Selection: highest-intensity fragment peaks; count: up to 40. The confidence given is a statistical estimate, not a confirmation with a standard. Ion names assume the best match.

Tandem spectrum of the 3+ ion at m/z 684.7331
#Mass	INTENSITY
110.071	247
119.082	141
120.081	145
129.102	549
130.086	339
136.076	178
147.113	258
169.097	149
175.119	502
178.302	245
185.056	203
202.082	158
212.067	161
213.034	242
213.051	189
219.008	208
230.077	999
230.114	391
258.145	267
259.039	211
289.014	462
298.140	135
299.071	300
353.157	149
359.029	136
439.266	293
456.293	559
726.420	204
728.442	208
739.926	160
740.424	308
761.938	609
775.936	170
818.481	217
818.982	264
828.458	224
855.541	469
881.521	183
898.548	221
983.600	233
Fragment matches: 147.113 = y1 +K | 230.114 = b2 +TQ | 828.458 = b7 | 740.424 = b13 2+ | 775.936 = b14 2+ +A | 129.102 = y1-H2O | 130.086 = y1-NH3 | 258.145 = y2-H2O
Best hit: TQITRLDRPLTPSAIIEK
Confidence: 0.90
Modified residues: none; Formula: C90H158N26O28; Calculated monoisotopic mass: 2051.1739 Da; Matched intensity: 22%; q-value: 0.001; Organism: Scylla paramamosain; Observed mass: 2051.177 Da

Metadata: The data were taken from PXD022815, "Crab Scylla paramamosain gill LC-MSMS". The specimen is from Scylla paramamosain. Digest: trypsin. Mass spectrometer: Orbitrap Fusion Lumos. Fragmentation method: HCD.